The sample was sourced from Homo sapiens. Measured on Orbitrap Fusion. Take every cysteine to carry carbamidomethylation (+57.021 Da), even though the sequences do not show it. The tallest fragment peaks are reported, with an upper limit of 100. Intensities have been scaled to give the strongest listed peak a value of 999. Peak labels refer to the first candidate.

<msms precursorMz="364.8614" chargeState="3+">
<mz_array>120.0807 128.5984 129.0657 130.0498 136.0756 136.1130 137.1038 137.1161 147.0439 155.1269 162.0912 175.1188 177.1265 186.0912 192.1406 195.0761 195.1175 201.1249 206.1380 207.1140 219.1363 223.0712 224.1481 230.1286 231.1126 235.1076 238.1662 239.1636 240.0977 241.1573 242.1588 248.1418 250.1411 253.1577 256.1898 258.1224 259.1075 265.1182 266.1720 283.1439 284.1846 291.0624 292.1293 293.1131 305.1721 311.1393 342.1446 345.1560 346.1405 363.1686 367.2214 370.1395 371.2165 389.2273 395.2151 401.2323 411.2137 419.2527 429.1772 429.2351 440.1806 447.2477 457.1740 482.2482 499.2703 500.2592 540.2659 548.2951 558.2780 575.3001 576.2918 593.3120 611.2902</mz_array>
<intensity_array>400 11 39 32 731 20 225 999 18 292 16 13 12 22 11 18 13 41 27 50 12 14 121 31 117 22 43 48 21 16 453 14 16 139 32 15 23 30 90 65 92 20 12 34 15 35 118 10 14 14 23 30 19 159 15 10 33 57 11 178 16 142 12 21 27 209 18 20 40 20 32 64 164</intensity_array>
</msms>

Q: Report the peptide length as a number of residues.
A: Its length is 8 residues.

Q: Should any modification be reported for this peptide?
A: Yes: a heavy SILAC label on K1 and a heavy SILAC label on K8.

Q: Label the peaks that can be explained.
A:
ion	m/z
y1-H2O+	137.1161
imm. Y	136.0756
y2+	242.1588
imm. F	120.0807
y1+	155.1269
y4-NH3+	500.2592
b3-H2O+	429.2351
y3+	389.2273
b3+	447.2477
y2-H2O+	224.1481
b2+	284.1846
b2-H2O+	266.1720
int(FY-CO)	283.1439
a3+	419.2527
int(FS-CO)	207.1140
b4-H2O+	558.2780
int(FY)	311.1393
int(YE)	293.1131
a2+	256.1898
b4+	576.2918
int(YE-CO)	265.1182
y4-H2O+	499.2703
int(FS)	235.1076
a4+	548.2951
y3-H2O+	371.2165
int(FYE)	440.1806
y4-H2O++	250.1411
int(QFS)	363.1686
y3++	195.1175
int(QFS-H2O)	345.1560

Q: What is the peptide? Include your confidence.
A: K(+8.01)FYEQFSK(+8.01) 99%

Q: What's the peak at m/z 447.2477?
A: Assignment for m/z 447.2477: b3+, i.e. the first 3 residues (KFY), charge 1+.

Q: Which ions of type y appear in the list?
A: y1, y2 and y3.

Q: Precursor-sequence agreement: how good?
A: That is an error of +0.1 ppm, since the calculated m/z is 364.8614.

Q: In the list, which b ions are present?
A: b2, b3 and b4.